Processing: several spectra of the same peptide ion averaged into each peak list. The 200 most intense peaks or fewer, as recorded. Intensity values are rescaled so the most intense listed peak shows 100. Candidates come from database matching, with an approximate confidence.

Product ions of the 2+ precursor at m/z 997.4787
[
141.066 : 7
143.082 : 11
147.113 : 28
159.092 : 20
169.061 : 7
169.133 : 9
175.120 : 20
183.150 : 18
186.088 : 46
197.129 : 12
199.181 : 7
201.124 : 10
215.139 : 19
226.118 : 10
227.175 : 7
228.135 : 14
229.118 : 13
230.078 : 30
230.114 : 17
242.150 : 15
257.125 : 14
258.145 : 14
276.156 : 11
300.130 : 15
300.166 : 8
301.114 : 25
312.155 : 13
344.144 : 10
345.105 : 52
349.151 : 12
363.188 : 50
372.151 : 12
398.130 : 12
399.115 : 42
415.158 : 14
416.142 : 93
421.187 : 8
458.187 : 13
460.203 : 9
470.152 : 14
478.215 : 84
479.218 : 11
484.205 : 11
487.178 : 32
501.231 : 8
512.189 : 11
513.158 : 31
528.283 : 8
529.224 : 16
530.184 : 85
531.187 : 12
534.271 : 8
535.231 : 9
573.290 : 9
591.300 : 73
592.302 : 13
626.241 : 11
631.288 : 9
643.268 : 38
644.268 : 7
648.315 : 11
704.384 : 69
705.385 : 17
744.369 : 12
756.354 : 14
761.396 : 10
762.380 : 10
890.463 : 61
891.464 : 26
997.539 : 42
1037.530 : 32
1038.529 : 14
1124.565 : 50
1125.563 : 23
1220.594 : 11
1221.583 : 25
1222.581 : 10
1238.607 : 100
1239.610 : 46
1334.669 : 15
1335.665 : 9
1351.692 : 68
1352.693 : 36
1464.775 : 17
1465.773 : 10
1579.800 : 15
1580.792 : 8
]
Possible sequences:
1) (carb)-AANDDLLNSFWLLDSEK, 99%
PTMs: carbamylation on the N-terminus
Chemical formula: C88H132N22O31
Explained intensity: 79%
Protein: Autonomous glycyl radical cofactor (grcA, P68066)
Taxon: Escherichia coli
Order taken from the database: A1-A2
Interpreted peaks:
y1+ 147.113
immonium W 159.092
b2+ 186.088
LL-CO internal 199.181
DL-CO internal 201.124
LL internal 227.175
LN internal 228.135
DL internal 229.118
ND internal 230.078
y2-H2O+ 258.145
y2+ 276.156
b3+ 300.130
WL internal 300.166
AND internal 301.114
DDL internal 344.144
NDD internal 345.105
NSF internal 349.151
y3+ 363.188
b4-NH3+ 398.130
b4+ 415.158
ANDD internal 416.142
SFW internal 421.187
NDDL internal 458.187
y4-H2O+ 460.203
y4+ 478.215
y4+ iso1 479.218
b5-NH3+ 513.158
WLLD internal 528.283
b5+ 530.184
b5+ iso1 531.187
SFWL internal 534.271
NSFW internal 535.231
y5-H2O+ 573.290
y5+ 591.300
y5+ iso1 592.302
b6-NH3+ 626.241
b6+ 643.268
b6+ iso1 644.268
y6+ 704.384
y6+ iso1 705.385
b7+ 756.354
y7+ 890.463
y7+ iso1 891.464
y8+ 1037.530
y8+ iso1 1038.529
y9+ 1124.565
y9+ iso1 1125.563
y10-H2O+ 1220.594
y10-NH3+ 1221.583
y10-NH3+ iso1 1222.581
y10+ 1238.607
y10+ iso1 1239.610
y11-NH3+ 1334.669
y11-NH3+ iso1 1335.665
y11+ 1351.692
y11+ iso1 1352.693
y12+ 1464.775
y12+ iso1 1465.773
y13+ 1579.800
y13+ iso1 1580.792

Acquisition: Sample origin: Escherichia coli. Peptides were fragmented with HCD.